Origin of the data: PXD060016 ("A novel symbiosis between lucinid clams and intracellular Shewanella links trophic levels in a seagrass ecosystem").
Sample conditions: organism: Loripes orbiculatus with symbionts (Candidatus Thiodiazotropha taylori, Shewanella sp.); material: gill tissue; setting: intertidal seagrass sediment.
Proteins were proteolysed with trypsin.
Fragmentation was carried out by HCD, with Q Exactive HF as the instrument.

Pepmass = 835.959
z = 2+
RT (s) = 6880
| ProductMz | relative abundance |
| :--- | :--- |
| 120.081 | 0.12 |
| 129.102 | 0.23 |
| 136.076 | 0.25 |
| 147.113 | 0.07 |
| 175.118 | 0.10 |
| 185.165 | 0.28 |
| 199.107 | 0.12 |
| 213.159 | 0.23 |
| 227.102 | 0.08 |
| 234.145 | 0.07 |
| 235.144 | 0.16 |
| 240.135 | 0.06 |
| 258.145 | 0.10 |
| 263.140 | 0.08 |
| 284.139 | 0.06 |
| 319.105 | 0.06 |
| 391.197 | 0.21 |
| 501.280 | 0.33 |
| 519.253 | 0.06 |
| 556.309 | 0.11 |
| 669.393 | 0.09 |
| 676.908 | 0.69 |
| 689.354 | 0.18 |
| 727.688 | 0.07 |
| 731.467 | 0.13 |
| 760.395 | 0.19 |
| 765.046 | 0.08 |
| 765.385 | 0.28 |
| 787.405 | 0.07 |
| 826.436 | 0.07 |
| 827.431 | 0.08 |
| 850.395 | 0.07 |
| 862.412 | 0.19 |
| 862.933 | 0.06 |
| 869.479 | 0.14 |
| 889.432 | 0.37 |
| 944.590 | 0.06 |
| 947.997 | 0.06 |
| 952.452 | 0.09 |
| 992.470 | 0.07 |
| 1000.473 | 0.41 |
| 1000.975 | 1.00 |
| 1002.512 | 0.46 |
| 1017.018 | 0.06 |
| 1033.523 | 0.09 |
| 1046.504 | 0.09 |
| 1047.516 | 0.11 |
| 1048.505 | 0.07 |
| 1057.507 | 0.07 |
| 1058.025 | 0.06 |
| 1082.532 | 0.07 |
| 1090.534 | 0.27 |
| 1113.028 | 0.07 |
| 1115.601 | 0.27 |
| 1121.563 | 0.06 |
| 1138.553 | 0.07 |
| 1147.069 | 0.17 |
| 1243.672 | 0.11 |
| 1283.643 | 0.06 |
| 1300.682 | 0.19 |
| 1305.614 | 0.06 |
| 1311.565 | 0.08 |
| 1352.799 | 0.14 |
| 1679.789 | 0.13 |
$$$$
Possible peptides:
1. ISGLGQLIEAGIQSER 99%
Modified residues: none | Formula: C71H123N21O25 | Calculated monoisotopic mass: 1669.8999 Da | Explained intensity: 26% | Measured neutral mass: 1669.903 Da
Peaks accounted for: 175.118 y1; 391.197 y3; 519.253 y4; 689.354 y6; 760.395 y7; 889.432 y8; 1002.512 y9; 1115.601 y10; 1243.672 y11; 1300.682 y12; 258.145 b3; 556.309 b6; 669.393 b7; 1283.643 y12-NH3; 240.135 b3-H2O